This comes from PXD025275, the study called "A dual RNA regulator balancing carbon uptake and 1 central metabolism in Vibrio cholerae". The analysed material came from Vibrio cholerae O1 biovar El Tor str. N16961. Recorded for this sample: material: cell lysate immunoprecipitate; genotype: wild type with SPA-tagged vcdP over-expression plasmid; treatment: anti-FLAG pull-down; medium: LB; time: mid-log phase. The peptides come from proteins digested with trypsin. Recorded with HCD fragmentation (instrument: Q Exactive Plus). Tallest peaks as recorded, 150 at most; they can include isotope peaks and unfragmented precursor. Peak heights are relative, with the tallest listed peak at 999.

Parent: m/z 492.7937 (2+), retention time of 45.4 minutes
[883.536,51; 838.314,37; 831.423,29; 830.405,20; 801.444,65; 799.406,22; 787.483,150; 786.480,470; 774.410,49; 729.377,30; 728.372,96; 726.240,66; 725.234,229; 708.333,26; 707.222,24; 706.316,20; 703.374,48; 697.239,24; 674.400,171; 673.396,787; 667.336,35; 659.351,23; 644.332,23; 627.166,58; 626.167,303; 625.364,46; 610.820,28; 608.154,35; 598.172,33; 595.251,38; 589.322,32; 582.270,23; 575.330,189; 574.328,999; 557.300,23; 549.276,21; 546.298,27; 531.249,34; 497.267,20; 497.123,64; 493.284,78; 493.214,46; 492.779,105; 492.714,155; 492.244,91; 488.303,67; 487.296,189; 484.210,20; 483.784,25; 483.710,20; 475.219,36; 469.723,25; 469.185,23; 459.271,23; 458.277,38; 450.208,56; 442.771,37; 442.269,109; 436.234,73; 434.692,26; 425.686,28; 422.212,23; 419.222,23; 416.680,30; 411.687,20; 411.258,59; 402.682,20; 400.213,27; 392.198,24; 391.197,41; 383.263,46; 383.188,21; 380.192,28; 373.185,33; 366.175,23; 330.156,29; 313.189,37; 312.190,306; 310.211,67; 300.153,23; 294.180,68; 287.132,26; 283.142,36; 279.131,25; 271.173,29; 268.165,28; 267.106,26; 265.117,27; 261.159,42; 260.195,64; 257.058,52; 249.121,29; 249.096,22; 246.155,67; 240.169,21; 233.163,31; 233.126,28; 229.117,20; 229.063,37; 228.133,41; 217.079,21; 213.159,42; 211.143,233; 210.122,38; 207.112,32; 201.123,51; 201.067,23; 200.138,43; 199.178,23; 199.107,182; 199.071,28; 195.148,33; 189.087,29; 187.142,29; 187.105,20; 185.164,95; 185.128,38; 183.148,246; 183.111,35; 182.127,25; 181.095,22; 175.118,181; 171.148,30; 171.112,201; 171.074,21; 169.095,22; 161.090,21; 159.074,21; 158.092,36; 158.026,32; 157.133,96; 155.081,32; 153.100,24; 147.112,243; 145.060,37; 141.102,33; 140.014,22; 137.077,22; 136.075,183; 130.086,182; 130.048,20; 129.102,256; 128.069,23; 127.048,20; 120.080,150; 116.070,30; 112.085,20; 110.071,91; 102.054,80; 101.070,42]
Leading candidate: TPLVSGAAIR (high, 99%)
Mods: none; Cleavages seen: 6 of 9; Source protein: Molybdopterin-synthase adenylyltransferase (VC_A0618, Q9KLX3); Protein positions: 149-158; Organism: Vibrio cholerae; Residues the ladder does not order: G6-I9
Explained peaks: 175.118 (y1), 487.296 (y5), 574.328 (y6), 673.396 (y7), 786.480 (y8), 883.536 (y9), 442.269 (y9++), 199.107 (b2), 312.190 (b3), 411.258 (b4), 158.092 (y1-NH3), 271.173 (y2-NH3), 557.300 (y6-NH3), 181.095 (b2-H2O), 294.180 (b3-H2O), 171.112 (a2), 383.263 (a4), 483.784 (precursor-H2O++), 127.048 (internal SG-H2O), 145.060 (internal SG), 157.133 (internal AI-CO), 169.095 (internal VS-H2O), 183.148 (internal PL-CO), 185.128 (internal AI), 185.164 (internal LV-CO), 187.105 (internal VS), 211.143 (internal PL), 213.159 (internal LV), 287.132 (internal SGAA), 310.211 (internal PLV), 112.085 (R-NH3 immonium), 442.771 (y9++ isotope), 488.303 (y5 isotope), 575.330 (y6 isotope), 674.400 (y7 isotope), 787.483 (y8 isotope)